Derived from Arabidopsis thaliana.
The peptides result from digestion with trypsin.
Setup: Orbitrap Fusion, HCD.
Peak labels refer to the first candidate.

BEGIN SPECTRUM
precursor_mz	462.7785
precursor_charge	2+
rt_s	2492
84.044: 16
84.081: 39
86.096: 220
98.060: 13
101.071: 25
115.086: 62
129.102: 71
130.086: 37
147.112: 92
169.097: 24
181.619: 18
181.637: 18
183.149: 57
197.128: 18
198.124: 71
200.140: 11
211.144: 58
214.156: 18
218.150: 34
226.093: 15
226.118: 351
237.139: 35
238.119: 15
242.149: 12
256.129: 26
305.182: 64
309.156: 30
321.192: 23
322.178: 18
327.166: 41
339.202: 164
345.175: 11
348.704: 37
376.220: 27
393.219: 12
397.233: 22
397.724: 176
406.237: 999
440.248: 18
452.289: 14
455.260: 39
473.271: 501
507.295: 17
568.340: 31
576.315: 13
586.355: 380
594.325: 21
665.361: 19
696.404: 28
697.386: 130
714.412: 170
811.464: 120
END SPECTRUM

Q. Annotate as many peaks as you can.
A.
mz,ion
147.11,y1 +K
218.15,y2 +A
305.18,y3 +S
376.22,y4 +A
473.27,y5 +P
237.14,y5^2+
586.36,y6 +L
714.41,y7 +Q
811.46,y8 +P
406.24,y8^2+
211.14,b2 +IP
339.20,b3 +Q
452.29,b4 +L
129.10,y1-H2O
130.09,y1-NH3
200.14,y2-H2O
455.26,y5-H2O
568.34,y6-H2O
696.40,y7-H2O
697.39,y7-NH3
348.70,y7-H2O^2+
397.23,y8-H2O^2+
397.72,y8-NH3^2+
321.19,b3-H2O
322.18,b3-NH3
183.15,a2
169.10,int PA
198.12,int PQ-CO
214.16,int QL-CO
226.12,int PQ
238.12,int PAS-H2O
242.15,int QL
256.13,int PAS
327.17,int PASA
507.30,int PQLPA
594.33,int PQLPAS
84.04,imm Q-NH3
84.08,imm K-NH3
86.10,imm L/I
101.07,imm Q

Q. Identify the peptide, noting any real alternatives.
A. IPQLPASAK (0.99)

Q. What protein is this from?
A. Protein TIC 55, chloroplastic (TIC55, Q9SK50), residues 164 to 172 (shared; other genes: 1).

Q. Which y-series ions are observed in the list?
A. y1, y2, y3, y4, y5, y6, y7 and y8.

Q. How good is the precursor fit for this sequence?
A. The error is -1.7 ppm relative to the theoretical m/z of 462.7793.

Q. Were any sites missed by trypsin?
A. No, none.